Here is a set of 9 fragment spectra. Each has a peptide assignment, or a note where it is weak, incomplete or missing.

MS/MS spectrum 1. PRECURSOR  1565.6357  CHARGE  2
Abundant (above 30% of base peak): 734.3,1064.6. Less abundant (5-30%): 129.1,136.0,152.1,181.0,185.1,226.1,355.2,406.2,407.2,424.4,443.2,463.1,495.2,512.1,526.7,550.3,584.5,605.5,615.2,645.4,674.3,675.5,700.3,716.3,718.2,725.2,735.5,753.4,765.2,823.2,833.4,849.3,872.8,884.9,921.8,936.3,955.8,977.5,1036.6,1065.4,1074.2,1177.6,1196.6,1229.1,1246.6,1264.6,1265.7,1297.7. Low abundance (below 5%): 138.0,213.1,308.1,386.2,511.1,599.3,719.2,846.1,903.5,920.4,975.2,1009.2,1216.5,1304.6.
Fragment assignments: none
Candidate peptides: not identified
Measured neutral mass: 3129.257 Da

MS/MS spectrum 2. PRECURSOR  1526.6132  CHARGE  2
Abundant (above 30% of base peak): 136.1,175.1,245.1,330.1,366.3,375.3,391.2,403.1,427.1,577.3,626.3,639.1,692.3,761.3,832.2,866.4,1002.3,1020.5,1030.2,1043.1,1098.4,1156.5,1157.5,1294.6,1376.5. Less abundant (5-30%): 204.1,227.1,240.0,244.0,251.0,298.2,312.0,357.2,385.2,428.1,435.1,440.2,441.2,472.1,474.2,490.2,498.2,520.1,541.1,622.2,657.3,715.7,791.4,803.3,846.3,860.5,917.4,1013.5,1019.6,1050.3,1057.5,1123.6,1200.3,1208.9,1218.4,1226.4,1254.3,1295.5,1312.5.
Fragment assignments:
175.1 → y(1) +R
375.3 → y(3) +LS
490.2 → y(4) +D
577.3 → y(5) +S
692.3 → y(6) +D
1254.3 → y(21)²⁺
803.3 → b(7)
1002.3 → b(9) +AQ
357.2 → y(3)-H2O
761.3 → y(7)-H3PO4
1156.5 → y(11)-H3PO4
657.3 → b(6)-H2O
1098.4 → b(10)-NH3
846.3 → a(8)
Candidate peptides:
1. ETEGEEQAQLLHVS(+79.97)S(+79.97)PNLAS(+79.97)DSDLSR	fairly confident, 85%
2. anything else	doubtful, 15%
Elemental formula: C115H189N34O57P3
Share of listed intensity explained: 31%
Bonds covered: 8 of 25
Source protein: Potassium voltage-gated channel subfamily A member 1 (Kcna1, P16388)
Measured neutral mass: 3051.212 Da

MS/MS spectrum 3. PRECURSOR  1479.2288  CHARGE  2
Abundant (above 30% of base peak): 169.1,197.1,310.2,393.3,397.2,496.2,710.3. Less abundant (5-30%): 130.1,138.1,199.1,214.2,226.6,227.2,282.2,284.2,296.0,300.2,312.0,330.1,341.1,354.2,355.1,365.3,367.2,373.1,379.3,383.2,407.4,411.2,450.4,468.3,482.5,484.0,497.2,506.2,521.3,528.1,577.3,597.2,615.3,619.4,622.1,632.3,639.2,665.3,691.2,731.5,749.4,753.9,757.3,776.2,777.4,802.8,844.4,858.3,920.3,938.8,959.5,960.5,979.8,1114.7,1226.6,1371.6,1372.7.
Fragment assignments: none
Candidate peptides: unassigned
Measured neutral mass: 2956.443 Da

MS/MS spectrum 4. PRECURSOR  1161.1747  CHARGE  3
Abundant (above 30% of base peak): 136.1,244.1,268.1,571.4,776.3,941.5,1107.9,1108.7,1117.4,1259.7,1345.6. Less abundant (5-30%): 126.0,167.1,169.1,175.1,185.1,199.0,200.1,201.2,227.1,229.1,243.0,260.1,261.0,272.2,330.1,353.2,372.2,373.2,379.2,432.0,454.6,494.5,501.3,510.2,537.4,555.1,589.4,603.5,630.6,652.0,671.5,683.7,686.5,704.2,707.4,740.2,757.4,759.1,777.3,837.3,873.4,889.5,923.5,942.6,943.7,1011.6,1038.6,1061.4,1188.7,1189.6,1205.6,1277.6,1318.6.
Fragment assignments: none
Candidate peptides: unassigned
Measured neutral mass: 3480.502 Da

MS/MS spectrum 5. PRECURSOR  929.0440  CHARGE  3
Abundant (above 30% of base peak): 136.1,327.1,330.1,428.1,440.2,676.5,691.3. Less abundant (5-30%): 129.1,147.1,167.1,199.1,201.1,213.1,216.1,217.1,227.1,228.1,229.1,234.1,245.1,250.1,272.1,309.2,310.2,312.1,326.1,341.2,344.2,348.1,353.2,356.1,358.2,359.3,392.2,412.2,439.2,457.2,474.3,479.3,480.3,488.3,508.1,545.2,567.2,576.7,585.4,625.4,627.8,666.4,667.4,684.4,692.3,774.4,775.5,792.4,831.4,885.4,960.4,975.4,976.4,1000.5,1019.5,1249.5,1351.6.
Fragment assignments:
147.1 → y(1) +K
234.1 → y(2) +S
392.2 → y(4) +SA
479.3 → y(5) +S
691.3 → y(7) +PD
216.1 → b(2) +QS
344.2 → b(3) +Q
457.2 → b(4) +I
585.4 → b(5) +Q
684.4 → b(6) +V
831.4 → b(7) +F
960.4 → b(8) +E
129.1 → y(1)-H2O
774.4 → y(8)-H3PO4
1000.5 → y(10)-H3PO4
199.1 → b(2)-NH3
326.1 → b(3)-H2O
327.1 → b(3)-NH3
439.2 → b(4)-H2O
440.2 → b(4)-NH3
667.4 → b(6)-NH3
692.3 → y(7) 13C
Candidate peptides:
1. QSQIQVFEDGADTTS(+79.97)PET(+79.97)PDSSASK	tentative, 45%
2. QSQIQVFEDGADTT(+79.97)S(+79.97)PETPDSSASK	doubtful, 20%
3. QSQIQVFEDGADT(+79.97)TS(+79.97)PETPDSSASK	doubtful, 20%
4. QSQIQVFEDGADTT(+79.97)SPET(+79.97)PDSSASK	doubtful, 10%
Source protein: Dynactin subunit 1 (Dctn1, O08788)
Measured neutral mass: 2784.110 Da

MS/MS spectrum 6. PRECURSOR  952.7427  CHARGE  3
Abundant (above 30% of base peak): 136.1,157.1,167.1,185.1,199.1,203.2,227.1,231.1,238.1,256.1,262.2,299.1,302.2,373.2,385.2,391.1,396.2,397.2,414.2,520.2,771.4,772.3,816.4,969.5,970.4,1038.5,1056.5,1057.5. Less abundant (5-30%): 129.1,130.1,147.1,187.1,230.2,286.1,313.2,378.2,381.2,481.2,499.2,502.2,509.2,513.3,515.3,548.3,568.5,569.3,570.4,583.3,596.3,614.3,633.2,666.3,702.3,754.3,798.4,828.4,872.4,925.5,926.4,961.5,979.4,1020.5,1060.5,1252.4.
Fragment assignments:
147.1 → y(1) +K
262.2 → y(2) +D
391.1 → y(3) +E
520.2 → y(4) +E
633.2 → y(5) +L
583.3 → y(9)²⁺
1252.4 → y(10) +S
231.1 → b(2) +TE
302.2 → b(3) +A
816.4 → b(8)
979.4 → b(9) +Y
129.1 → y(1)-H2O
502.2 → y(4)-H2O
702.3 → y(6)-H3PO4
385.2 → b(4)-H2O
513.3 → b(5)-H2O
961.5 → b(9)-H2O
1060.5 → b(10)-H2O
203.2 → a(2)
136.1 → imm(Y)
Candidate peptides:
1. TEATQGLDYVPSAGTISPTS(+79.97)S(+79.97)LEEDK	doubtful, 25%
2. TEATQGLDYVPSAGTISPT(+79.97)SS(+79.97)LEEDK	doubtful, 25%
3. TEATQGLDYVPSAGTIS(+79.97)PTSS(+79.97)LEEDK	doubtful, 15%
4. TEATQGLDYVPSAGTISPT(+79.97)S(+79.97)SLEEDK	doubtful, 10%
5. anything else	doubtful, 25%
Measured neutral mass: 2855.206 Da

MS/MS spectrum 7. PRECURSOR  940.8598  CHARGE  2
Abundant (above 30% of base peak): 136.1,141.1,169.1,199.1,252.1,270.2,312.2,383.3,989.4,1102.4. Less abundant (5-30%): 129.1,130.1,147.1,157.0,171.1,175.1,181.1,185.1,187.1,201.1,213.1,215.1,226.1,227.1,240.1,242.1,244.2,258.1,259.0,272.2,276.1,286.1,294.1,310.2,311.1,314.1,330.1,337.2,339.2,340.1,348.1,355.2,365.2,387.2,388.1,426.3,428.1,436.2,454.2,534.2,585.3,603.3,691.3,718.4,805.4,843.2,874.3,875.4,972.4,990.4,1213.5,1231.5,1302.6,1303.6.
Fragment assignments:
147.1 → y(1) +K
276.1 → y(2) +E
534.2 → y(4) +EE
169.1 → b(2) +AP
270.2 → b(3) +T
383.3 → b(4) +L
454.2 → b(5) +A
129.1 → y(1)-H2O
387.2 → y(3)-H2O
603.3 → y(5)-H3PO4
805.4 → y(7)-H3PO4
972.4 → y(8)-H3PO4
252.1 → b(3)-H2O
365.2 → b(4)-H2O
436.2 → b(5)-H2O
141.1 → a(2)
242.1 → a(3)
355.2 → a(4)
426.3 → a(5)
Candidate peptides:
1. APTLAELDS(+79.97)SDS(+79.97)EEEK	leaning, 65%
2. APTLAELDS(+79.97)S(+79.97)DSEEEK	doubtful, 20%
3. APTLAELDSS(+79.97)DS(+79.97)EEEK	doubtful, 15%
Source protein: Protein spire homolog 1 (Spire1, Q52KF3)
Measured neutral mass: 1879.705 Da

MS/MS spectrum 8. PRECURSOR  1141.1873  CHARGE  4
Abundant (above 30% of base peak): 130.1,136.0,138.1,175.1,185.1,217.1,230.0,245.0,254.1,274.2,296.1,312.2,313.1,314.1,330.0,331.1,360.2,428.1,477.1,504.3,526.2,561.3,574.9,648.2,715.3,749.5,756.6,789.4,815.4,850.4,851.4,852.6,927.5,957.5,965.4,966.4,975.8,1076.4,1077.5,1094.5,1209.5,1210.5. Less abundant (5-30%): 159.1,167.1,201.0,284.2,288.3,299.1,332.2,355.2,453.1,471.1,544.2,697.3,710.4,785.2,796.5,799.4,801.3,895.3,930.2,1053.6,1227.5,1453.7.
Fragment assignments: none
Candidate peptides: unknown
Measured neutral mass: 4560.720 Da

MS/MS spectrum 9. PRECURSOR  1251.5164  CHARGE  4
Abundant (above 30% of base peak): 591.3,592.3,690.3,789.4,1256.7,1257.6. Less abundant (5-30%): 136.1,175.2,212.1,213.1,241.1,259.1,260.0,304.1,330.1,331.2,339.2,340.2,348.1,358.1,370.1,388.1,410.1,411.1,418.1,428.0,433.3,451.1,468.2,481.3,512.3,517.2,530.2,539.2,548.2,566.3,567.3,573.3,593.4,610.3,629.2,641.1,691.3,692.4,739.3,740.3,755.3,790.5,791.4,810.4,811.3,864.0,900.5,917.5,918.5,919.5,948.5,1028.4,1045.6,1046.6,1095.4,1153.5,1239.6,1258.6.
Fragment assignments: none
Candidate peptides: no peptide assigned
Measured neutral mass: 5002.036 Da

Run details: The sample analysed here came from Mus musculus. Spectrometer: Orbitrap Fusion Lumos. Fragments were measured at unit resolution, so match them within 0.5 m/z.